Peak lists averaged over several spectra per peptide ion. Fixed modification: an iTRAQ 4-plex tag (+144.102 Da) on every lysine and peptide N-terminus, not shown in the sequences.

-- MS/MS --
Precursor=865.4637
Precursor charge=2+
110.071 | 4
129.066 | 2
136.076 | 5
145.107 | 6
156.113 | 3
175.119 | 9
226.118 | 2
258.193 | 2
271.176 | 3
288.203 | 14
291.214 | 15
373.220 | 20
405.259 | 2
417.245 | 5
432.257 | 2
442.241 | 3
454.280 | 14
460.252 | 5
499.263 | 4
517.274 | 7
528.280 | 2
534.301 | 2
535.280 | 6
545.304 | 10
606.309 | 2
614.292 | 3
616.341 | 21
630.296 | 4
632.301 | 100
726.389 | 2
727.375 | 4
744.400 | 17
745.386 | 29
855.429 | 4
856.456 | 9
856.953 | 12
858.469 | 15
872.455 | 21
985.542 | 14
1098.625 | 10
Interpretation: LDSGDLLQQAQEIR
Posterior probability: 0.99
Runners-up: none
PTMs: only the fixed ones
Calculated monoisotopic mass: 1728.9128 Da
Share of listed intensity explained: 86%
Peaks accounted for:
ion	m/z
y1	175.119
y2	288.203
y3	417.245
y4	545.304
y5	616.341
y6	744.400
y7	872.455
y8	985.542
y9	1098.625
b1	258.193
b2	373.220
b3	460.252
b4	517.274
b5	632.301
b6	745.386
b7	858.469
y2-NH3	271.176
y4-NH3	528.280
y6-H2O	726.389
y7-NH3	855.429
b3-H2O	442.241
b4-H2O	499.263
b5-H2O	614.292
b6-H2O	727.375
a3	432.257
precursor-H2O++	856.456
precursor-NH3++	856.953
tag ion	145.107

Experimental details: Organism of origin: Plasmodium falciparum. MS2 fragmentation method: HCD.